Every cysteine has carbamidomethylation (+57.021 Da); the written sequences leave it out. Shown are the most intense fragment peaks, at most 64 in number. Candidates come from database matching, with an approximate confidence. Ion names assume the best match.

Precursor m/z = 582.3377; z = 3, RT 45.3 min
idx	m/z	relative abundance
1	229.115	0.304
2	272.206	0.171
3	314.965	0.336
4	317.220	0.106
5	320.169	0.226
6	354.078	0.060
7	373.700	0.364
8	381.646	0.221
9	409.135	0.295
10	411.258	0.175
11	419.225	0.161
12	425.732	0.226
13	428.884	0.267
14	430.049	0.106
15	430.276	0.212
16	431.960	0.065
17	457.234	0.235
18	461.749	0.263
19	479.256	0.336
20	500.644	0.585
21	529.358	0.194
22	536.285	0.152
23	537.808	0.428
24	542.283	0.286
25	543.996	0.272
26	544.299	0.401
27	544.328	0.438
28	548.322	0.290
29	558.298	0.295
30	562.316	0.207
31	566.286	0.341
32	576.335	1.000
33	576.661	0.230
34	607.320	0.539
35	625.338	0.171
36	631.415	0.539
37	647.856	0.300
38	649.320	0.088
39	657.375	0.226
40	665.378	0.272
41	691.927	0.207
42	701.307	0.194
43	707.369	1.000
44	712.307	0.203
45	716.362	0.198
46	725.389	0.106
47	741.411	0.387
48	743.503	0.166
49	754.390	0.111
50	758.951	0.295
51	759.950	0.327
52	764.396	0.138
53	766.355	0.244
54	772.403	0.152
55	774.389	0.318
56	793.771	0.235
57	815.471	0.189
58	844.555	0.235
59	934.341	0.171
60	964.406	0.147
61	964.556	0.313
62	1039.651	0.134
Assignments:
317.220 y3+
743.503 y7+
844.555 y8+
758.951 y14++
543.996 y15+++
229.115 b2+
707.369 b6+
764.396 b7+
558.298 b10++
373.700 b7-H2O++
741.411 b14-H2O++
576.335 parent-H2O+++
576.661 parent-NH3+++
544.328 y15+++ isotope
Assignment: DLHDLLGHTLTLVAVK, fairly high, 90%
Theoretical neutral mass: 1743.9883 Da
Precursor error: +1.7 ppm
Backbone bonds with an ion: 8 of 15
Protein: Two-component sensor histidine kinase (CCNA_01207, A0A0H3C5Y9)
Residues: 209-224
Protein's organism: Caulobacter vibrioides
Measured neutral mass: 1743.991 Da

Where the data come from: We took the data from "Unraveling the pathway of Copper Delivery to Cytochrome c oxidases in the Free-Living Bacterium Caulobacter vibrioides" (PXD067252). Source species: Caulobacter vibrioides NA1000. Conditions of this sample: strain: NA1000; material: whole cells. Proteins were cut into peptides with trypsin. MS instrument: timsTOF Pro.